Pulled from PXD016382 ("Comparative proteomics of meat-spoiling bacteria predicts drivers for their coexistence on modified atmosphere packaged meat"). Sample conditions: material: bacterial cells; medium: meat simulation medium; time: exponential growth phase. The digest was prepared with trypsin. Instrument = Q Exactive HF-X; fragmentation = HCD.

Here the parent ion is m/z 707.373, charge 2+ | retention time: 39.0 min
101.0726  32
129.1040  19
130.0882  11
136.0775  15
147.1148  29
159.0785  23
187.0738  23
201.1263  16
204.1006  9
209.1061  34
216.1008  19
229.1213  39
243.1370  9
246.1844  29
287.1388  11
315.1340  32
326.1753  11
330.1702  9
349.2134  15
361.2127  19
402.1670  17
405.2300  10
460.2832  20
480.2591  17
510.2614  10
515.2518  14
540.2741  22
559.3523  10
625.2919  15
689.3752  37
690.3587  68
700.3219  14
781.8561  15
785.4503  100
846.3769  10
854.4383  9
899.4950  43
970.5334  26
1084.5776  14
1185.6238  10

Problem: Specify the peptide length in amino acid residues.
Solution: The peptide has 13 residues.

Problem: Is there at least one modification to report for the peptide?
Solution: The answer is no.

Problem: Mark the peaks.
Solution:
147.1148 → y1
246.1844 → y2
361.2127 → y3
460.2832 → y4
559.3523 → y5
785.4503 → y7
899.4950 → y8
970.5334 → y9
1084.5776 → y10
1185.6238 → y11
229.1213 → b2
330.1702 → b3
515.2518 → b5
129.1040 → y1-H2O
130.0882 → y1-NH3
201.1263 → a2
216.1008 → internal-TN
287.1388 → internal-TNA
326.1753 → internal-PEV
402.1670 → internal-DTNA
540.2741 → internal-PEVVD

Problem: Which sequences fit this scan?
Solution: IDTNANPEVVDVK (99%)

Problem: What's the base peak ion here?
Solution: At m/z 785.4503 the ion is y7, which denotes the last 7 residues (PEVVDVK), charge 1+.